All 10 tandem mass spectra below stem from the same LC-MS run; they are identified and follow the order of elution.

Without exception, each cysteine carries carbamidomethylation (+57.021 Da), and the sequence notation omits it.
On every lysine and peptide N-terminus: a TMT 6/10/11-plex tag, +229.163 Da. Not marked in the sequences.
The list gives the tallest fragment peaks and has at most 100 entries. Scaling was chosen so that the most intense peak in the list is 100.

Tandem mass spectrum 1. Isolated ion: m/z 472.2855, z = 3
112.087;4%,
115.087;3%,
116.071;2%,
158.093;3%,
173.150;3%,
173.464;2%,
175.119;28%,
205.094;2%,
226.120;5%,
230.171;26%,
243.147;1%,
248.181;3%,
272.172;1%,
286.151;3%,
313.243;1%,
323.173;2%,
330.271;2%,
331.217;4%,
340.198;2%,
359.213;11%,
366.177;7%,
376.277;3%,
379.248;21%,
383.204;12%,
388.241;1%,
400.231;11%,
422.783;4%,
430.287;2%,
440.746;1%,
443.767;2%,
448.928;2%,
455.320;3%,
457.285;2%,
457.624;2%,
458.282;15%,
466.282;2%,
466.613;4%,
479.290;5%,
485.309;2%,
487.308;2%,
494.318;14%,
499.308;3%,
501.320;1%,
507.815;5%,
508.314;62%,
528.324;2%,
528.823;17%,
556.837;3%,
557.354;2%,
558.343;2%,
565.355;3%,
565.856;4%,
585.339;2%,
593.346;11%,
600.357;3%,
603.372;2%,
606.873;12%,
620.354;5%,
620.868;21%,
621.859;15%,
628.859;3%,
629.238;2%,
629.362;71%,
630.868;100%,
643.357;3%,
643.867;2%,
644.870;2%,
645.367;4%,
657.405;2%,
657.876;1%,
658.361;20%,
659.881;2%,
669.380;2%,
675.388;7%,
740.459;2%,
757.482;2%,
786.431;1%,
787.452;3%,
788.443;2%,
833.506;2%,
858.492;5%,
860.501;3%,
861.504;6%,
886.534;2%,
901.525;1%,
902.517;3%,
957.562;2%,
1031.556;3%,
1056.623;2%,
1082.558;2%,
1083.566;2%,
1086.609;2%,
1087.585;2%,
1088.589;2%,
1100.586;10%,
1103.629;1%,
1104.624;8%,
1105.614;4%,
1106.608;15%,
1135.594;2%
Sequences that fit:
1) EVAEKPQR | 99%
Peak annotations: 112.087 -> imm R-NH3; 158.093 -> y1-NH3; 175.119 -> y1; 230.171 -> cleaved tag; 286.151 -> y2-NH3; 331.217 -> a1; 359.213 -> b1; 379.248 -> y4²⁺; 383.204 -> y3-NH3; 400.231 -> y3; 430.287 -> a2; 443.767 -> y5²⁺; 458.282 -> b2; 466.282 -> precursor-H2O³⁺; 466.613 -> precursor-NH3³⁺; 479.290 -> y6²⁺; 499.308 -> b5-H2O²⁺; 501.320 -> a3; 508.314 -> b5²⁺; 528.823 -> y7²⁺; 556.837 -> b6²⁺; 558.343 -> internal AEK; 620.868 -> b7²⁺; 658.361 -> b4; 740.459 -> y4-NH3; 757.482 -> y4; 886.534 -> y5; 957.562 -> y6; 1056.623 -> y7

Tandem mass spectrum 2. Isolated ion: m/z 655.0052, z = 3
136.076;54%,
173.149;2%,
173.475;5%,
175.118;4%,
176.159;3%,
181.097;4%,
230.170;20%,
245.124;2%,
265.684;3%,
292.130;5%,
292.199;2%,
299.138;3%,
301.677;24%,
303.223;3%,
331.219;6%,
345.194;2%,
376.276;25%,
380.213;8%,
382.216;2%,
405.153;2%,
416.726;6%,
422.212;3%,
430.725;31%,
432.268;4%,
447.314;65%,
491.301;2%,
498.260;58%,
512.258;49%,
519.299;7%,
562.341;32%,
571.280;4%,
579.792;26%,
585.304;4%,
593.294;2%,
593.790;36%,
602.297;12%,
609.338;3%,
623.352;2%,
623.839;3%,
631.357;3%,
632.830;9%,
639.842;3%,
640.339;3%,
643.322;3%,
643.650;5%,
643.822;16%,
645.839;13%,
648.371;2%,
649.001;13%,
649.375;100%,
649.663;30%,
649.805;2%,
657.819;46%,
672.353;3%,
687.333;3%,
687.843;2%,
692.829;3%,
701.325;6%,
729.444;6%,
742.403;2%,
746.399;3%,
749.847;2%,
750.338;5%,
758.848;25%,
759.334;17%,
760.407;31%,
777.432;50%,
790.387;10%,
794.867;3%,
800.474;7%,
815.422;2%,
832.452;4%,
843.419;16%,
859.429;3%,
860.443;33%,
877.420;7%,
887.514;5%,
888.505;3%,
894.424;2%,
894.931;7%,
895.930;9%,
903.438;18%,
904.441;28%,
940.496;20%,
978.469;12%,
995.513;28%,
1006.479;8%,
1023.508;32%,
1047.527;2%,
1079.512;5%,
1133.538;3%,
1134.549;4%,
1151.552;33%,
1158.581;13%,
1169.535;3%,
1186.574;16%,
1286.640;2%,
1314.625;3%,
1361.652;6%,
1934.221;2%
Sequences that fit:
1) RTDSGNYYQSDAK | 99%
Peak annotations: 136.076 -> imm Y; 230.170 -> cleaved tag; 292.130 -> internal YQ; 301.677 -> b3²⁺; 345.194 -> b4²⁺; 376.276 -> y1; 380.213 -> y5-H2O²⁺; 422.212 -> b6-NH3²⁺; 430.725 -> b6²⁺; 447.314 -> y2; 512.258 -> b7²⁺; 562.341 -> y3; 593.790 -> b8²⁺; 631.357 -> y4-H2O; 649.001 -> precursor-H2O³⁺; 649.375 -> y4; 657.819 -> b9²⁺; 672.353 -> b4-NH3; 746.399 -> b5; 749.847 -> b11-H2O²⁺; 750.338 -> b11-NH3²⁺; 758.848 -> b11²⁺; 760.407 -> y5-NH3; 777.432 -> y5; 832.452 -> a6; 843.419 -> b6-NH3; 860.443 -> b6; 940.496 -> y6; 995.513 -> a7; 1006.479 -> b7-NH3; 1023.508 -> b7; 1158.581 -> a8; 1169.535 -> b8-NH3; 1186.574 -> b8; 1286.640 -> a9; 1314.625 -> b9; 1361.652 -> y10
Probable second peptide in the scan: TTSPIASCSR (2+, m/z 654.84): 175.118 -> y1; 432.268 -> b2; 519.299 -> b3; 790.387 -> y7; 800.474 -> b6; 877.420 -> y8; 978.469 -> y9

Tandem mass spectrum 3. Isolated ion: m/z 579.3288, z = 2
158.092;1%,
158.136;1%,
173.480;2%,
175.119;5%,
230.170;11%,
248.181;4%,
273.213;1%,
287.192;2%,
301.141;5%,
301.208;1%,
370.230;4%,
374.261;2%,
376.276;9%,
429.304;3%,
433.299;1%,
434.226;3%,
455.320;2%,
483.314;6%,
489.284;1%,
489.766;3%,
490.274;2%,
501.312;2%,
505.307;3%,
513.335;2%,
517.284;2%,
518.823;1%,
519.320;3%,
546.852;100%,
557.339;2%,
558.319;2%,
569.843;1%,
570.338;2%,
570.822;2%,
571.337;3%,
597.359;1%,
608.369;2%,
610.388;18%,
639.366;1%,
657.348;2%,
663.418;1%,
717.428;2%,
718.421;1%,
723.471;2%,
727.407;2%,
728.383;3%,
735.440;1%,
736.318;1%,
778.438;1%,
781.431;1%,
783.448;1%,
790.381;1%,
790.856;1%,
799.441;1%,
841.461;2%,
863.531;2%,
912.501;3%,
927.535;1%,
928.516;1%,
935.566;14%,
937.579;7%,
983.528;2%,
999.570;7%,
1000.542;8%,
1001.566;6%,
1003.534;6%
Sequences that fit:
1) NSPEALAAR | 90%
Peak annotations: 158.092 -> y1-NH3; 175.119 -> y1; 230.170 -> cleaved tag; 501.312 -> y5; 570.822 -> precursor-NH3²⁺; 657.348 -> b4; 727.407 -> y7; 728.383 -> b5; 841.461 -> b6; 912.501 -> b7; 983.528 -> b8

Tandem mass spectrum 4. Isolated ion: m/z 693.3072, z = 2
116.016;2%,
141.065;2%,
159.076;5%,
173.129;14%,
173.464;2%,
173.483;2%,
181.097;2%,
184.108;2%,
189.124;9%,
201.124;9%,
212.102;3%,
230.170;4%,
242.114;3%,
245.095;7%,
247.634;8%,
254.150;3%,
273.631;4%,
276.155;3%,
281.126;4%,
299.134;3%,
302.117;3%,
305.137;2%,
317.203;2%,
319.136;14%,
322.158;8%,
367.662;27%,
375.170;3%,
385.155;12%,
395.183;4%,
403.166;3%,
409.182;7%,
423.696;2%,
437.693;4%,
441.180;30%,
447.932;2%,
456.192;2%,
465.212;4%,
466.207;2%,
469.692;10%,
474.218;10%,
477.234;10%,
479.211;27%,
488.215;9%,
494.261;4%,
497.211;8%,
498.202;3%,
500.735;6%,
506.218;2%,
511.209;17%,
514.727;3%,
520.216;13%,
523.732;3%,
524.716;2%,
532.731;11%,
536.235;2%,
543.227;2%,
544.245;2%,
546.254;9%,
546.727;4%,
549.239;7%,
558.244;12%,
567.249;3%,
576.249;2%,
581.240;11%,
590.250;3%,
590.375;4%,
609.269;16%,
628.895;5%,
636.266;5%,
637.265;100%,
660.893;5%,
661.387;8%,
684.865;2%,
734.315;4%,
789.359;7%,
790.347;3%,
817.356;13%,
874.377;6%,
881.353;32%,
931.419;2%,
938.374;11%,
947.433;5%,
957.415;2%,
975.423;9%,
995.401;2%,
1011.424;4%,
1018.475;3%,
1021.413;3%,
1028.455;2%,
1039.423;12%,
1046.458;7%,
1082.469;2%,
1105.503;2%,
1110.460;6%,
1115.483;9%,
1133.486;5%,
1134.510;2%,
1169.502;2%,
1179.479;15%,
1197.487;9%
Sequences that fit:
1) SCCPM[Oxidation]GTASLG | 99%
Peak annotations: 189.124 -> y2; 230.170 -> cleaved tag; 276.155 -> y3; 302.117 -> internal PM[Oxidation]G; 317.203 -> b1; 403.166 -> internal PM[Oxidation]GT; 477.234 -> b2; 609.269 -> a3; 637.265 -> b3; 734.315 -> b4; 817.356 -> b5-CH4SO; 874.377 -> b6-CH4SO; 881.353 -> b5; 938.374 -> b6; 975.423 -> b7-CH4SO; 1011.424 -> a7; 1021.413 -> b7-H2O; 1039.423 -> b7; 1046.458 -> b8-CH4SO; 1082.469 -> a8; 1110.460 -> b8; 1169.502 -> a9; 1179.479 -> b9-H2O; 1197.487 -> b9

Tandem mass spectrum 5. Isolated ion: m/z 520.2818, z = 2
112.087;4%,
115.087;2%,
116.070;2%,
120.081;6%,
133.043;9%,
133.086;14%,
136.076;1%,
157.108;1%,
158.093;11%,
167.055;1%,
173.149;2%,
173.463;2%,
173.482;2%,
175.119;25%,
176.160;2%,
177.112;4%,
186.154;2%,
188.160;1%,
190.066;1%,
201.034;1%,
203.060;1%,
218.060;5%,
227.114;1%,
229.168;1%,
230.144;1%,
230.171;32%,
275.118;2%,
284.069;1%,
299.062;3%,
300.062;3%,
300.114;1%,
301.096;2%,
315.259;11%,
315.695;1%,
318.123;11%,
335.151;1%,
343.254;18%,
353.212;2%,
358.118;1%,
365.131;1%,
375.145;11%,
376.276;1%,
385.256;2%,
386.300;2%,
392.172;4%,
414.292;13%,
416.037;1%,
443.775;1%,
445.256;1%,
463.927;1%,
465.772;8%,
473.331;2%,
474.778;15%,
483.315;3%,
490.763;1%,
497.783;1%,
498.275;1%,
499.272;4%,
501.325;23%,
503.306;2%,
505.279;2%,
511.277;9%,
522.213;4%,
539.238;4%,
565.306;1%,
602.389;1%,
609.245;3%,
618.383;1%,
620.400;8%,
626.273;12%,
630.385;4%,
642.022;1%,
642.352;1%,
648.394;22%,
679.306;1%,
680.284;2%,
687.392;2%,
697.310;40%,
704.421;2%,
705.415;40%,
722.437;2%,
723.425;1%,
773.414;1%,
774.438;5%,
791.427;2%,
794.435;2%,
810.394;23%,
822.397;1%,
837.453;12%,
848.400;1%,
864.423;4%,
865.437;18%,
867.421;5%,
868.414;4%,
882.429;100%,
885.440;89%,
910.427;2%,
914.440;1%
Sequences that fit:
1) LASFGCR | 99%
Peak annotations: 112.087 -> imm R-NH3; 120.081 -> imm F; 133.043 -> imm C(cam); 157.108 -> y1-H2O; 158.093 -> y1-NH3; 175.119 -> y1; 190.066 -> internal GC-CO; 218.060 -> internal GC; 230.171 -> cleaved tag; 315.259 -> a1; 318.123 -> y2-NH3; 335.151 -> y2; 343.254 -> b1; 365.131 -> internal FGC; 375.145 -> y3-NH3; 386.300 -> a2; 392.172 -> y3; 414.292 -> b2; 473.331 -> a3; 483.315 -> b3-H2O; 501.325 -> b3; 511.277 -> precursor-H2O²⁺; 522.213 -> y4-NH3; 539.238 -> y4; 609.245 -> y5-NH3; 620.400 -> a4; 626.273 -> y5; 630.385 -> b4-H2O; 648.394 -> b4; 679.306 -> y6-H2O; 680.284 -> y6-NH3; 697.310 -> y6; 705.415 -> b5

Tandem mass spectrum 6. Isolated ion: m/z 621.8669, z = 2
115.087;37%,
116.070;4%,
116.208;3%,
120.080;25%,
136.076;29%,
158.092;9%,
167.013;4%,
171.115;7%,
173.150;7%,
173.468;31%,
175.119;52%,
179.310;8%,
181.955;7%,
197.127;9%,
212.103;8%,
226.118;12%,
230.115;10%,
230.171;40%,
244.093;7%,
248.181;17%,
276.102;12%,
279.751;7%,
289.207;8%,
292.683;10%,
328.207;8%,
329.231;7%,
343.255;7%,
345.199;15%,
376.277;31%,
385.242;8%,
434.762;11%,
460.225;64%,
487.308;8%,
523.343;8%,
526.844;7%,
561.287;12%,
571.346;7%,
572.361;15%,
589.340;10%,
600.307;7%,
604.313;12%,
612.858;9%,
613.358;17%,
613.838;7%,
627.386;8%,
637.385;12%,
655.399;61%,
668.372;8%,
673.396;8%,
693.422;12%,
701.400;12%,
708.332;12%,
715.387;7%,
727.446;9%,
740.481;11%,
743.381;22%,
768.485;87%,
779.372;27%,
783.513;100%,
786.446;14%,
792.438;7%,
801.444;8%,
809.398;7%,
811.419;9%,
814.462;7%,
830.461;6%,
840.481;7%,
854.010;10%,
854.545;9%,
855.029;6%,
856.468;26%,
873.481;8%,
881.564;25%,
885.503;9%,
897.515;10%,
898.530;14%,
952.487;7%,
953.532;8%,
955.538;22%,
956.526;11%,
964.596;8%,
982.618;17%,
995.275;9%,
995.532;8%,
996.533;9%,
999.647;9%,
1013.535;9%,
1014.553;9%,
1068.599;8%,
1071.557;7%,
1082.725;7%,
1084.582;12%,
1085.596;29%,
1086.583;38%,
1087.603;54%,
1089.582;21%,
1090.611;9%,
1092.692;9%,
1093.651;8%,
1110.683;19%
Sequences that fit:
1) DDPSVLVLR | 98%
Peak annotations: 158.092 -> y1-NH3; 175.119 -> y1; 230.171 -> cleaved tag; 345.199 -> b1; 460.225 -> b2; 612.858 -> precursor-H2O²⁺; 613.358 -> precursor-NH3²⁺; 715.387 -> a5; 743.381 -> b5; 783.513 -> y7; 856.468 -> b6; 898.530 -> y8; 955.538 -> b7

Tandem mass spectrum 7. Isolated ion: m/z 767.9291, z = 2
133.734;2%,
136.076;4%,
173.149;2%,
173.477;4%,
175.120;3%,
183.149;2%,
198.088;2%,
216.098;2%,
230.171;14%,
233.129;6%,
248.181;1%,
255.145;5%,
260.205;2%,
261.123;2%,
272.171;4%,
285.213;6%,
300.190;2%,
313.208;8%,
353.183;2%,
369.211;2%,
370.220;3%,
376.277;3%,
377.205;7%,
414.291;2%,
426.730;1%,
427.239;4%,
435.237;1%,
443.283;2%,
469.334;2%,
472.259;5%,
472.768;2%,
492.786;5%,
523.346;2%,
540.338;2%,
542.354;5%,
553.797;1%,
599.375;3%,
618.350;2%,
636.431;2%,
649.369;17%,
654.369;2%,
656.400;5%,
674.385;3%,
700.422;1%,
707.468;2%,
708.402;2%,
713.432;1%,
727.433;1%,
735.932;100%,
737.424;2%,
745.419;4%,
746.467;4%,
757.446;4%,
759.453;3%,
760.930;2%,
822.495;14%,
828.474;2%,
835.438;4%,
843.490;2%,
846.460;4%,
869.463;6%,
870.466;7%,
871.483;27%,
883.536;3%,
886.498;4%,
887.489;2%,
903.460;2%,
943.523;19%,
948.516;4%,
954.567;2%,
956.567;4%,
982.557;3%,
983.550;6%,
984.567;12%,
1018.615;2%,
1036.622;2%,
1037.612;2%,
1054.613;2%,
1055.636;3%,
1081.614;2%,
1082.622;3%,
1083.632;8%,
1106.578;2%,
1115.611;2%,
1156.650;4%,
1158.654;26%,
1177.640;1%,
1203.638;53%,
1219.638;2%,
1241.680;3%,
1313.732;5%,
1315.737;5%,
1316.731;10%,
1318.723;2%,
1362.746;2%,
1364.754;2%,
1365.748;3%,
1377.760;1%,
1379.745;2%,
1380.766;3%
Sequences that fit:
1) M[Oxidation]PIIADLTYPR | 99%
Peak annotations: 136.076 -> imm Y; 175.120 -> y1; 230.171 -> cleaved tag; 255.145 -> y2-NH3; 272.171 -> y2; 377.205 -> b1; 435.237 -> y3; 523.346 -> b3-CH4SO; 636.431 -> b4-CH4SO; 649.369 -> y5; 700.422 -> b4; 707.468 -> b5-CH4SO; 735.932 -> precursor-CH4SO²⁺; 822.495 -> b6-CH4SO; 835.438 -> y7; 886.498 -> b6; 948.516 -> y8; 1036.622 -> b8-CH4SO; 1082.622 -> b8-H2O; 1158.654 -> y10

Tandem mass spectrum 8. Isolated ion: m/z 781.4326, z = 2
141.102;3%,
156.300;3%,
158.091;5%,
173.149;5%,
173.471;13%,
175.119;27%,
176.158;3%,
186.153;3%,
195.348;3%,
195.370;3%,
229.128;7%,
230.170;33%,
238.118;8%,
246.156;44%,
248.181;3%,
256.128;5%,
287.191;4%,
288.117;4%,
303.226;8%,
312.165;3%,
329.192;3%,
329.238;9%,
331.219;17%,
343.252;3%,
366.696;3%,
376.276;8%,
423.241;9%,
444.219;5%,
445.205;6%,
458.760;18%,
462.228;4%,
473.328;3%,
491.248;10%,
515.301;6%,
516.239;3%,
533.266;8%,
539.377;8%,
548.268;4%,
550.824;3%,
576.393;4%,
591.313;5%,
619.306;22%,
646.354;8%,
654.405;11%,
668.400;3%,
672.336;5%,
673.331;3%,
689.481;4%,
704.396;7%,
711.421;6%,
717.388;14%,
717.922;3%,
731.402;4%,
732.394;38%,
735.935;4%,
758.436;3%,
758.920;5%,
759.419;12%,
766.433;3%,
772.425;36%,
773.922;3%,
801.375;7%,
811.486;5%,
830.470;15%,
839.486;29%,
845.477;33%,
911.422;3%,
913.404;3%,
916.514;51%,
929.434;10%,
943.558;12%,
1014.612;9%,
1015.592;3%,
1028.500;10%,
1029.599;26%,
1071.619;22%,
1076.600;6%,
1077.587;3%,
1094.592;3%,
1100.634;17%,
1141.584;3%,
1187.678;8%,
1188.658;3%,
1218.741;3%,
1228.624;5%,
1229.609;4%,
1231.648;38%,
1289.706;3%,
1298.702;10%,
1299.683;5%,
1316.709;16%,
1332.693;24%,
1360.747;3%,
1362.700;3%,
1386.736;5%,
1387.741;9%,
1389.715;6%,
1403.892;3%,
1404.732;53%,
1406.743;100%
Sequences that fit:
1) TCGALLALASEAR | 99%
Peak annotations: 158.091 -> y1-NH3; 175.119 -> y1; 229.128 -> y2-NH3; 230.170 -> cleaved tag; 246.156 -> y2; 288.117 -> internal ASE; 303.226 -> a1; 331.219 -> b1; 444.219 -> y4-H2O; 445.205 -> y4-NH3; 462.228 -> y4; 491.248 -> b2; 516.239 -> y5-NH3; 533.266 -> y5; 548.268 -> b3; 591.313 -> a4; 619.306 -> b4; 646.354 -> y6; 704.396 -> a5; 717.388 -> y7; 732.394 -> b5; 772.425 -> precursor-H2O²⁺; 830.470 -> y8; 845.477 -> b6; 916.514 -> b7; 943.558 -> y9; 1029.599 -> b8; 1071.619 -> y11; 1100.634 -> b9; 1187.678 -> b10; 1231.648 -> y12; 1298.702 -> b11-H2O; 1316.709 -> b11; 1387.741 -> b12

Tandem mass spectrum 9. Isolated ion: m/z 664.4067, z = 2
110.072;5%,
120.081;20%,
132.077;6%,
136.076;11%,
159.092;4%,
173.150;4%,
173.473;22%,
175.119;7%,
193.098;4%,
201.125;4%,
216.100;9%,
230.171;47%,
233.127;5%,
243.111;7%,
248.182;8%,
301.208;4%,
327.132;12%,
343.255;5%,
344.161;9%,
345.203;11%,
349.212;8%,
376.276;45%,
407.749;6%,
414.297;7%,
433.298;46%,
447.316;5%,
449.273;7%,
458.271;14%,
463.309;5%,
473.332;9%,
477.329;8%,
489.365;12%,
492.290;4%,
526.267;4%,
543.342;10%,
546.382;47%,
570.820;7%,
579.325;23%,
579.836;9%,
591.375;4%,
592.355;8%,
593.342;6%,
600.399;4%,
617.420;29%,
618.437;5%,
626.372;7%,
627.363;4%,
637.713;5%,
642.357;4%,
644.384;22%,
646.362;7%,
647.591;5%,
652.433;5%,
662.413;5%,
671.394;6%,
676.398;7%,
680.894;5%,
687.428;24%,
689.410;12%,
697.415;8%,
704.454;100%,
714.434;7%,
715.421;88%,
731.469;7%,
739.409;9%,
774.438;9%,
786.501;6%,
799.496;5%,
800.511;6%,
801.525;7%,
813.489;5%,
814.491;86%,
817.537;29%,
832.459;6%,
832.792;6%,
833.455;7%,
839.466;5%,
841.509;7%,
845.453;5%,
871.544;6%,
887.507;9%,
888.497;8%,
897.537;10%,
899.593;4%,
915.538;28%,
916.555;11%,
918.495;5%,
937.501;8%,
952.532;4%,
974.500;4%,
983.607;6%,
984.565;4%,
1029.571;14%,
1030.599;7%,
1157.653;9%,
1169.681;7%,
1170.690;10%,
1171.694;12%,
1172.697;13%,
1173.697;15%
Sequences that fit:
1) DIAFYIK | 90%
Peak annotations: 120.081 -> imm F; 136.076 -> imm Y; 230.171 -> cleaved tag; 345.203 -> b1; 376.276 -> y1; 489.365 -> y2; 652.433 -> y3; 676.398 -> b4; 799.496 -> y4; 839.466 -> b5; 952.532 -> b6; 983.607 -> y6

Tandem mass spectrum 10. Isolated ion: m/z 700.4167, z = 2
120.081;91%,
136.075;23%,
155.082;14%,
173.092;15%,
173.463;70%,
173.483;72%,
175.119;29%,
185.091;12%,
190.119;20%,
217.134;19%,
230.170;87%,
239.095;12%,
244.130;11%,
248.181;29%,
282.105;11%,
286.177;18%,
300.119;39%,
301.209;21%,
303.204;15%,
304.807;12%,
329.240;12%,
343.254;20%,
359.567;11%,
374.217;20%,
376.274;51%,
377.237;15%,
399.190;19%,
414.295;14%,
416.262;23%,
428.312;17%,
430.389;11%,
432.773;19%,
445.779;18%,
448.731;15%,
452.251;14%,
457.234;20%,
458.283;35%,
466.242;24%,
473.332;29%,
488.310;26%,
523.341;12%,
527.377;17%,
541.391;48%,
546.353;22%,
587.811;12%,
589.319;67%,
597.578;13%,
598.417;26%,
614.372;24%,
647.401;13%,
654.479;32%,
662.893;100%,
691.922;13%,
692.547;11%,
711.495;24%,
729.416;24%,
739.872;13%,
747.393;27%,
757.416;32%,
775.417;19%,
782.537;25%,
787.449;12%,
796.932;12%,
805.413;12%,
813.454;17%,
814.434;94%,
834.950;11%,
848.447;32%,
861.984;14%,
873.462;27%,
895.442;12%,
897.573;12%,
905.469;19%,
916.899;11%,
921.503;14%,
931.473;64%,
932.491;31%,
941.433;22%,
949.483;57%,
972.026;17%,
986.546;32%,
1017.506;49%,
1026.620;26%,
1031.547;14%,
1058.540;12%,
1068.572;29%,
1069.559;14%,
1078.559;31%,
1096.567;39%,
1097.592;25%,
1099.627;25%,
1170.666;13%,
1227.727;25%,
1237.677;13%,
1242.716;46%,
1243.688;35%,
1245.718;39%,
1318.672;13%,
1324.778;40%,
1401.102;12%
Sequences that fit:
1) ALLALWEAQR | 90%
Peak annotations: 175.119 -> y1; 230.170 -> cleaved tag; 301.209 -> b1; 374.217 -> y3; 414.295 -> b2; 527.377 -> b3; 598.417 -> b4; 711.495 -> b5; 873.462 -> y7; 897.573 -> b6; 986.546 -> y8; 1026.620 -> b7; 1099.627 -> y9

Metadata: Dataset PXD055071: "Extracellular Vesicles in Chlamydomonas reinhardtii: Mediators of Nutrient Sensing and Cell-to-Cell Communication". This one is from Chlamydomonas reinhardtii. The study examines extracellular vesicles released by the green microalga Chlamydomonas reinhardtii at different growth stages and under nitrogen depletion. EV proteomes were compared across logarithmic growth, nitrogen depletion and plateau (stationary) stage cultures, each in triplicate. Proteins were proteolysed with trypsin. Run on Orbitrap Fusion, fragmented with HCD.